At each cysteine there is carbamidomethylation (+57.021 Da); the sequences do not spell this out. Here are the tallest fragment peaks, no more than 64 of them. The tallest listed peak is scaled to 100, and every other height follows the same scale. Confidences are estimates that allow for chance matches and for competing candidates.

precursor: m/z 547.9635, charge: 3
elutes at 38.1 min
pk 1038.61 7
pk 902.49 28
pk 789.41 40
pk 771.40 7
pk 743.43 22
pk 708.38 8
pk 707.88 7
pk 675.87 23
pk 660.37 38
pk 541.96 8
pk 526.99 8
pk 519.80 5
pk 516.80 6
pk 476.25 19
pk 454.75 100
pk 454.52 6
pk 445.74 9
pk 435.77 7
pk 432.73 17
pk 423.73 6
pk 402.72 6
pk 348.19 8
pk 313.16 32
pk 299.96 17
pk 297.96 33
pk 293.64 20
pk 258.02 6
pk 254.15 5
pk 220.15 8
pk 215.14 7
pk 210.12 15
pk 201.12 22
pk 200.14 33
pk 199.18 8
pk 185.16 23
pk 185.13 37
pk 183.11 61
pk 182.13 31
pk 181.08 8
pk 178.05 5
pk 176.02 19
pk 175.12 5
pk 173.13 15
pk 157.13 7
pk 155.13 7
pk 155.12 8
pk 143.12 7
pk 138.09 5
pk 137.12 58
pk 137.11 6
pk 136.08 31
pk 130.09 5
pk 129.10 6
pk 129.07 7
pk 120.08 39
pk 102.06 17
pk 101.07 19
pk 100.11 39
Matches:
1. QVAGTM(+15.99)K(+8.01)LELAQYR(+10.01) [99%]
PTMs: oxidation on M6, a heavy SILAC label on K7 and a heavy SILAC label on R14
Elemental formula: C58[13C]12H118N14[15N]6O22S
Precursor error: +0.7 ppm
Explained intensity: 30%
Backbone bonds with an ion: 8 of 13
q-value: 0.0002
Protein match: ATP synthase F(1) complex subunit alpha, mitochondrial (ATP5F1A, P25705)
Position in protein: 428-441
Observed mass: 1640.869 Da
Residues the ladder does not order: Q1-V2, A3-M6, L10-A11
What each peak is: 101.07 [a1], 102.06 [immonium E], 136.08 [immonium Y], 185.13 [y1], 200.14 [a2], 210.12 [b2-H2O], 348.19 [y2], 476.25 [y3], 519.80 [y8++], 541.96 [precursor-H2O+++], 660.37 [y5], 707.88 [y12++], 771.40 [y6-H2O], 789.41 [y6], 902.49 [y7], 1038.61 [y8]

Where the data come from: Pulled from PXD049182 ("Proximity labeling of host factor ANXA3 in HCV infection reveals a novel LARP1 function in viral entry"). Sample details: organism: Homo sapiens; hepatitis C virus; strain: Huh7.5; material: cell lysate streptavidin pull-down; extract: biotinylated proteins, streptavidin enrichment, in-gel trypsin digest. Proteolysis was carried out with trypsin. How were the spectra acquired? On Q Exactive, using HCD.